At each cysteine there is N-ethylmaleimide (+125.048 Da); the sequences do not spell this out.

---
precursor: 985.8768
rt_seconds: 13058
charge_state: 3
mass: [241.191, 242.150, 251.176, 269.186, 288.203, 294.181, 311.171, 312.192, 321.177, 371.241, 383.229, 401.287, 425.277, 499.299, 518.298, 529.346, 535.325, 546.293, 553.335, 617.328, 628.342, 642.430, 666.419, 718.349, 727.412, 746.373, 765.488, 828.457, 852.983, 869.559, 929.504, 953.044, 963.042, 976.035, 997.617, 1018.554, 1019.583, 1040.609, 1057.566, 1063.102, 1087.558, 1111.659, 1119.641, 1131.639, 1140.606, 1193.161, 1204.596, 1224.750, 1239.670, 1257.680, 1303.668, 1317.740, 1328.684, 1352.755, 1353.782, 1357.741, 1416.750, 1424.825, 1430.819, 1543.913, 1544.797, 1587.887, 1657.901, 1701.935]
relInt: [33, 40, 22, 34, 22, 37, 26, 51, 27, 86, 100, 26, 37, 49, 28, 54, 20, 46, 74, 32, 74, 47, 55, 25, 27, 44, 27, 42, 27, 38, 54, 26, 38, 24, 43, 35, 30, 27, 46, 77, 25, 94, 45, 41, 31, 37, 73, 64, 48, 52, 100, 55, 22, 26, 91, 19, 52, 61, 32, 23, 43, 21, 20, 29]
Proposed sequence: VAASLEM[+15.9949]LSLYAFLLSVLNDKLQVSSK
Conf.: 0.99
Other candidates: none found
PTMs: oxidation on M7 | Precursor mass error: +1.6 ppm | Precursor neutral mass: 2954.609 Da
Interpreted peaks: 1063.10 [y19++], 1317.74 [y12+], 1257.68 [y22++], 1119.64 [y20++], 1131.64 [y10+], 242.15 [b3+], 963.04 [y17++], 1193.16 [y21++], 1018.55 [y9+], 1430.82 [y13+], 1019.58 [y18++], 321.18 [y3+], 311.17 [b4-H2O+], 718.35 [b7+], 1543.91 [y14+], 1357.74 [y24++]

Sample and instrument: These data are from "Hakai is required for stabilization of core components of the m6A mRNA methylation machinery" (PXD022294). The origin of the sample is Drosophila melanogaster. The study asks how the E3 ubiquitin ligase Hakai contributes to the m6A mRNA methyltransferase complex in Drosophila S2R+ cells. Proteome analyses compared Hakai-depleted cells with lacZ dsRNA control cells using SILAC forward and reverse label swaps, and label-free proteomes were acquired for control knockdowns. Recorded for this sample: strain: S2R+; material: cells; genotype: control knockdown (lacZ dsRNA). The digest was prepared with trypsin. These are HCD spectra acquired on Q Exactive Plus.